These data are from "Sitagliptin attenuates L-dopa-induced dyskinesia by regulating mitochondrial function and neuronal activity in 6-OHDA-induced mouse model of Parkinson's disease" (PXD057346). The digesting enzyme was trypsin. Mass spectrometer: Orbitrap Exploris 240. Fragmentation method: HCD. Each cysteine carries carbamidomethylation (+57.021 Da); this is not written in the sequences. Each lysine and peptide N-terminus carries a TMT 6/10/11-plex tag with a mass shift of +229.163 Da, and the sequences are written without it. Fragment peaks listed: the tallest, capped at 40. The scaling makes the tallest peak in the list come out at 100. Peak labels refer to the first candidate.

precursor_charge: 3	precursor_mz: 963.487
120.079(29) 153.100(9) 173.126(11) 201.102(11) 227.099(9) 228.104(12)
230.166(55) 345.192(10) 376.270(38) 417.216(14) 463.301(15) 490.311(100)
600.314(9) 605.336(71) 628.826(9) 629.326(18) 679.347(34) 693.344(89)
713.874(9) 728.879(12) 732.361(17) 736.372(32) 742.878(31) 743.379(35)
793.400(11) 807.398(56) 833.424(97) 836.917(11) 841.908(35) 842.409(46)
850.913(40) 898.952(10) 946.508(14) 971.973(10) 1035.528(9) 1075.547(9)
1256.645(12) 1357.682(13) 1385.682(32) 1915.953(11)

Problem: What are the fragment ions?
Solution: 376.270 is y1, 490.311 is y2, 605.336 is y3, 736.372 is y4, 833.424 is y5, 417.216 is y5²⁺, 946.508 is y6, 1075.547 is y7, 600.314 is b8²⁺, 1256.645 is b9, 628.826 is b9²⁺, 1385.682 is b10, 693.344 is b10²⁺, 742.878 is b11²⁺, 807.398 is b12²⁺, 850.913 is b13²⁺, 971.973 is b15²⁺, 629.326 is y9-H2O²⁺, 743.379 is y11-H2O²⁺, 1035.528 is b7-NH3, 841.908 is b13-H2O²⁺, 1357.682 is a10, 120.079 is imm(F), 230.166 is cleaved tag, 842.409 is b13-H2O²⁺ 13C

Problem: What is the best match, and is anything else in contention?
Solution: IREYFGGFGEVESIELPMDNK, 0.99

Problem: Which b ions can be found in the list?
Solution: b8, b9, b10, b11, b12, b13 and b15.

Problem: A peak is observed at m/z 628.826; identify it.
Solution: The identity of the m/z 628.826 peak is b9²⁺: the first 9 residues (IREYFGGFG), charge 2+.

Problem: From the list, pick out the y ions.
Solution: y1, y2, y3, y4, y5, y6 and y7.

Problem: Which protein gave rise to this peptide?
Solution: Heterogeneous nuclear ribonucleoprotein D0 (Hnrnpd, Q60668), residues 198 to 218.